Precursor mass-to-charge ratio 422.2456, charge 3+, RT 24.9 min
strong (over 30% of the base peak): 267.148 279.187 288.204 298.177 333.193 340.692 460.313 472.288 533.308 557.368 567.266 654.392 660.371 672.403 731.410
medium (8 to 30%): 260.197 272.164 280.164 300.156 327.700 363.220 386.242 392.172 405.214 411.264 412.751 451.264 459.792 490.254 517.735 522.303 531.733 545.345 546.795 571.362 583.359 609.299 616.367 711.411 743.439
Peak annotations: {"y2": 260.197, "a2": 267.148, "y5²⁺": 279.187, "int PSL-H2O": 280.164, "int PSL": 298.177, "int FKE": 405.214, "y8-H2O²⁺": 412.751, "y4": 460.313, "y5": 557.368, "b5": 609.299}
Best candidate: FFKEGVPSLLK - 90%
Calculated monoisotopic mass: 1263.7227 Da
Matched intensity: 29%
Bonds covered: 4 of 10
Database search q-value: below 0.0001
Protein: Large ribosomal subunit protein uL5 (rplE, Q1D763)
Taxon: Myxococcus xanthus
Residues whose order the peaks leave open: F1-G5, S8-L9, L10-K11

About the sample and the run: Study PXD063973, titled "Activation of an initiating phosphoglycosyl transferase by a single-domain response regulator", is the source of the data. The biological material was derived from Myxococcus xanthus DK 1622. Experimental condition: strain: DK1622 background; material: cells. enzyme=trypsin. The measurements used Orbitrap Exploris 480 as the mass spectrometer and HCD for fragmentation.